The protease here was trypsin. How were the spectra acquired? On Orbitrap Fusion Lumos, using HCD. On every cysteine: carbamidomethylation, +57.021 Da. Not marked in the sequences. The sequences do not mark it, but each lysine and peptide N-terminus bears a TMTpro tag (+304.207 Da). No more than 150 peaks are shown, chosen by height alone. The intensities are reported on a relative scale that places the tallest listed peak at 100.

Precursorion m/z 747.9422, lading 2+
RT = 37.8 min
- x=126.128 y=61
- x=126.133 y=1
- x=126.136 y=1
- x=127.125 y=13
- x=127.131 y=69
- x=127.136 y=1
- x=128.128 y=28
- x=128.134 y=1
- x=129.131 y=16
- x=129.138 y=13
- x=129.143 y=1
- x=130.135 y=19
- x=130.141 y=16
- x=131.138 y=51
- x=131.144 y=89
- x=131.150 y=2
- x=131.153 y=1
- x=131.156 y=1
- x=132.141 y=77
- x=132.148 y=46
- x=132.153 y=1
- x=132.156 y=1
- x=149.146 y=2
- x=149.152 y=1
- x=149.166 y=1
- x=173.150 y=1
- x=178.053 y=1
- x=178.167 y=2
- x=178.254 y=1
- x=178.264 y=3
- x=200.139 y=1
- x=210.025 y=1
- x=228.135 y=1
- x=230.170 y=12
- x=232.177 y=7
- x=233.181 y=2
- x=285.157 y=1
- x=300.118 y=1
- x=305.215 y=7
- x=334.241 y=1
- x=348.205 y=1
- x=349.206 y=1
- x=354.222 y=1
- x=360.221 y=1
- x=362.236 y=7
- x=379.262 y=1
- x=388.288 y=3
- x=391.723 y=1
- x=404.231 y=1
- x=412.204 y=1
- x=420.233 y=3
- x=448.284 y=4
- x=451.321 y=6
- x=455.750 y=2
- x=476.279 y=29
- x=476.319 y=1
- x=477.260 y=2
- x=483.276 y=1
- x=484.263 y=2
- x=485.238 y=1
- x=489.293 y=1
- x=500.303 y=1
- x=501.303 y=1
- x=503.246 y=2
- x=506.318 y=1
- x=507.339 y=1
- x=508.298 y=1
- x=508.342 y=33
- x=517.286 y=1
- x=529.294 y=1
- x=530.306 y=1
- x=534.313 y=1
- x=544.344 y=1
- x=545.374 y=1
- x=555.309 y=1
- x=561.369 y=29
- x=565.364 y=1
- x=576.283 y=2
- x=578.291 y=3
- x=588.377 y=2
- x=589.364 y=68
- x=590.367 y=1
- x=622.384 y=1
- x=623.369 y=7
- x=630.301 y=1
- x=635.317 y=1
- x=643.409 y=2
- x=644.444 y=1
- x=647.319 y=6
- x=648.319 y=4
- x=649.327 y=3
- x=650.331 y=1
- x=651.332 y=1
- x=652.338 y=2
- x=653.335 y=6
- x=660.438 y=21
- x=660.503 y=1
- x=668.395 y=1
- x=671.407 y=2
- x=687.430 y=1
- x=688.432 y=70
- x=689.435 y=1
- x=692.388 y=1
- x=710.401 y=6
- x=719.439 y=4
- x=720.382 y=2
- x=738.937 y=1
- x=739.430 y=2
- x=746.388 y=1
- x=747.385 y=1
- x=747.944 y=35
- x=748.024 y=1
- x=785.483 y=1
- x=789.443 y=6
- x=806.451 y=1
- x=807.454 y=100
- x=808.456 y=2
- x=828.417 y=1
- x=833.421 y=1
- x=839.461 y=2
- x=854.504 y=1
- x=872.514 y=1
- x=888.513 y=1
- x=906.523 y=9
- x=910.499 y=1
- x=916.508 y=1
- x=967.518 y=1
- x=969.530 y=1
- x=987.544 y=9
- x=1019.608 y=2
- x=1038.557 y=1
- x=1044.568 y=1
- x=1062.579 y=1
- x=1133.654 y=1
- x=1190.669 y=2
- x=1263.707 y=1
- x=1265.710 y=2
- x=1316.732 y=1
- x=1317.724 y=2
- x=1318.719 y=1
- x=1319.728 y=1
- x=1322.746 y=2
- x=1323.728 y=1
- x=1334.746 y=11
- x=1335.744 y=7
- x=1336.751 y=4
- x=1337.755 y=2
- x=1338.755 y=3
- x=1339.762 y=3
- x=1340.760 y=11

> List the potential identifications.
GNLVPSDGK
Probability: 99%

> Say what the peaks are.
- 126.128: tag reporter
- 126.133: tag reporter
- 126.136: tag reporter
- 127.125: tag reporter
- 127.131: tag reporter
- 127.136: tag reporter
- 128.128: tag reporter
- 128.134: tag reporter
- 129.131: tag reporter
- 129.138: tag reporter
- 129.143: tag reporter
- 130.135: tag reporter
- 130.141: tag reporter
- 131.138: tag reporter
- 131.144: tag reporter
- 131.150: tag reporter
- 132.141: tag reporter
- 132.148: tag reporter
- 132.153: tag reporter
- 200.139: int NL-CO
- 228.135: int NL
- 300.118: int PSD
- 305.215: cleaved tag
- 334.241: a1
- 362.236: b1
- 404.231: y5++
- 448.284: a2
- 451.321: y1
- 476.279: b2
- 508.342: y2
- 561.369: a3
- 589.364: b3
- 590.367: b3 M+1
- 623.369: y3
- 660.438: a4
- 671.407: b4-NH3
- 688.432: b4
- 689.435: b4 M+1
- 692.388: y4-H2O
- 710.401: y4
- 738.937: prec-H2O++
- 739.430: prec-NH3++
- 747.944: prec++
- 785.483: b5
- 789.443: y5-H2O
- 807.454: y5
- 808.456: y5 M+1
- 854.504: b6-H2O
- 872.514: b6
- 888.513: y6-H2O
- 906.523: y6
- 969.530: b7-H2O
- 987.544: b7
- 1019.608: y7
- 1044.568: b8
- 1133.654: y8

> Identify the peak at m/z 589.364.
m/z 589.364 corresponds to b3, i.e. the first 3 residues (GNL), charge 1+.

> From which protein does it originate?
Titin (Ttn, A2ASS6), residues 4286 to 4294.

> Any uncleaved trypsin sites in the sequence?
No site was missed.